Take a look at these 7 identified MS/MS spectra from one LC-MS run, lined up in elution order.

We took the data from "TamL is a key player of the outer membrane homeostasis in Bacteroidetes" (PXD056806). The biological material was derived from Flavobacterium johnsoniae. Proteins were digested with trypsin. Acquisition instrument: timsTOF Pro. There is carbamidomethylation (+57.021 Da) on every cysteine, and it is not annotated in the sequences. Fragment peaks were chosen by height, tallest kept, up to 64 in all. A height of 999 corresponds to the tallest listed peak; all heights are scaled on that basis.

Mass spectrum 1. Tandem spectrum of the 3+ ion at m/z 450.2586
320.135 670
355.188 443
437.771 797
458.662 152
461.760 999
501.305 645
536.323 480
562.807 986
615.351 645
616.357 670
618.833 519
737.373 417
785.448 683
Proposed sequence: LLAEHLGNPEKK
Conf.: highly likely, 90%
Also possible: none close
Peak identities: 501.31 -> y4 | 615.35 -> y5 | 785.45 -> y7 | 461.76 -> y8(2+)

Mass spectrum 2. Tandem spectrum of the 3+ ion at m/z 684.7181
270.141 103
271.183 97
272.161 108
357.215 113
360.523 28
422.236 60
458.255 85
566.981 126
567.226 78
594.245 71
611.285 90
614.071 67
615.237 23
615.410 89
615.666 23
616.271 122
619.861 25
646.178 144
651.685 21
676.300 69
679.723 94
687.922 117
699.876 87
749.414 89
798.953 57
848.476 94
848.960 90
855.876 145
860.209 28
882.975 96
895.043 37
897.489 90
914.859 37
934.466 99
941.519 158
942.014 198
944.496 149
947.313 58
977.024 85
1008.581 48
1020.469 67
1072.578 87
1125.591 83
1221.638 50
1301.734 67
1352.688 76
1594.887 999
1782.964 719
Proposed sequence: VAVSTPVVVEKPAENTGGGIK
Conf.: highly likely, 90%
Also possible: none close
Peak identities: 699.88 -> y14(2+) | 749.41 -> y15(2+) | 1594.89 -> y16 | 848.48 -> y17(2+) | 1782.96 -> y18 | 941.52 -> y19(2+) | 977.02 -> y20(2+) | 357.22 -> b4 | 458.26 -> b5 | 882.98 -> y18-18(2+) | 944.50 -> b20-18(2+) | 942.01 -> y19(2+) iso1

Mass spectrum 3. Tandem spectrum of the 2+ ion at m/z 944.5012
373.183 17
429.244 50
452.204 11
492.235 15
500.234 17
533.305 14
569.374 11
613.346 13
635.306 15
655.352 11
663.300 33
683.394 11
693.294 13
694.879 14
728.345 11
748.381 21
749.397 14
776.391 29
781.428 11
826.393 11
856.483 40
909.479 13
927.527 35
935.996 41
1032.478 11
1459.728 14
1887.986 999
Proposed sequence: AEAEVYLNAAALKDPANK
Conf.: highly likely, 90%
Also possible: none close
Peak identities: 429.24 -> y4 | 856.48 -> y8 | 927.53 -> y9 | 613.35 -> y12(2+) | 694.88 -> y13(2+) | 500.23 -> b5 | 663.30 -> b6 | 776.39 -> b7 | 1459.73 -> b14 | 655.35 -> y6-17 | 635.31 -> a6 | 748.38 -> a7 | 936.00 -> parent-17(2+) | 1887.99 -> parent

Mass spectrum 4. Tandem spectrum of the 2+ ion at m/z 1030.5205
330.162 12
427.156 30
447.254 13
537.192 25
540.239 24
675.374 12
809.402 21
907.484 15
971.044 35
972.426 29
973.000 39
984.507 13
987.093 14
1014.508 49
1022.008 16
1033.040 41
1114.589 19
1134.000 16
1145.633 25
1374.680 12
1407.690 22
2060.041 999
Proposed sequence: DTIIDKDNVEEIIDSNVK
Conf.: highly likely, 90%
Also possible: none close
Peak identities: 447.25 -> y4 | 675.37 -> y6 | 1374.68 -> y12 | 809.40 -> y14(2+) | 973.00 -> y17(2+) | 330.16 -> b3 | 1014.51 -> b9 | 1022.01 -> parent-17(2+) | 2060.04 -> parent

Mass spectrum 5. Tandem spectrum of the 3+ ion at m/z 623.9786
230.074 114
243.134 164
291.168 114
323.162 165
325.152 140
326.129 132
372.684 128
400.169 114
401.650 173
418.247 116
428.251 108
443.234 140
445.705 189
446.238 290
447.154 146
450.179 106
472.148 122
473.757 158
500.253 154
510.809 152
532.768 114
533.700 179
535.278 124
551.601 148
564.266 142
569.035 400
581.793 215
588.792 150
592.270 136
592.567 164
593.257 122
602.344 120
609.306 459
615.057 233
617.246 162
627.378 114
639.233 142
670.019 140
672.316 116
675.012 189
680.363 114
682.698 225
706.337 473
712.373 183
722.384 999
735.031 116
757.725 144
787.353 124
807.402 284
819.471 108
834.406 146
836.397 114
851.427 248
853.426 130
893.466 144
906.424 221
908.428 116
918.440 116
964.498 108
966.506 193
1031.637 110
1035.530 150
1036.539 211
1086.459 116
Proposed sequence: YSLDNIEAIELYNGQK
Conf.: almost certain, 99%
Also possible: none close
Peak identities: 446.24 -> y4 | 609.31 -> y5 | 722.38 -> y6 | 851.43 -> y7 | 964.50 -> y8 | 1035.53 -> y9 | 593.26 -> b5 | 706.34 -> b6 | 906.42 -> b8 | 592.27 -> y5-17 | 834.41 -> y7-17 | 473.76 -> y8-18(2+)

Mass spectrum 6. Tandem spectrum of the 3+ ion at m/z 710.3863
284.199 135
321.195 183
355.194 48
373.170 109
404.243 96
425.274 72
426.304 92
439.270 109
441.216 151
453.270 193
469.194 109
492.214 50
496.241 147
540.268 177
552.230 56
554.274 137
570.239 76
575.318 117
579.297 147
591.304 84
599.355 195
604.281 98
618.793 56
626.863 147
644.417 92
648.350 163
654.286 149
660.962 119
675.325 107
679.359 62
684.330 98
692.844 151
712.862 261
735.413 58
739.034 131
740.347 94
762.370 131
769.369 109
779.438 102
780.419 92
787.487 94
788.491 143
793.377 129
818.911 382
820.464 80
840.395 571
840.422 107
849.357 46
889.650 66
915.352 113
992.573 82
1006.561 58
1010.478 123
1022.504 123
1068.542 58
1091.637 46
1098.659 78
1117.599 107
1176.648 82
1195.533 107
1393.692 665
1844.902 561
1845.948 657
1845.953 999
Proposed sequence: GLIPIIEPEVDIYSADKEK
Conf.: highly likely, 90%
Also possible: none close
Peak identities: 404.24 -> y3 | 840.42 -> y7 | 1068.54 -> y9 | 1393.69 -> y12 | 1845.95 -> y16 | 284.20 -> b3 | 1176.65 -> b11

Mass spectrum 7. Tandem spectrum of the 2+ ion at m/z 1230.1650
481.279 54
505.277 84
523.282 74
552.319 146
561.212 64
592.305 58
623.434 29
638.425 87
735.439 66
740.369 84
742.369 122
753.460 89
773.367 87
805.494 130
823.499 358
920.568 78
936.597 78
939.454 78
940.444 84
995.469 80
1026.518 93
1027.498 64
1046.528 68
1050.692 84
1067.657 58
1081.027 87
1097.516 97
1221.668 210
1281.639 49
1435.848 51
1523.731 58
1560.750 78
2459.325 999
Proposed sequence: NAQLLVLAINQALASEAFSTAGTR
Conf.: highly likely, 90%
Also possible: none close
Peak identities: 505.28 -> y5 | 592.31 -> y6 | 939.45 -> y9 | 1097.52 -> y11 | 1281.64 -> y13 | 1523.73 -> y15 | 823.50 -> b8 | 936.60 -> b9 | 523.28 -> b5-17 | 735.44 -> b7-17 | 805.49 -> b8-18 | 1221.67 -> parent-17(2+) | 2459.33 -> parent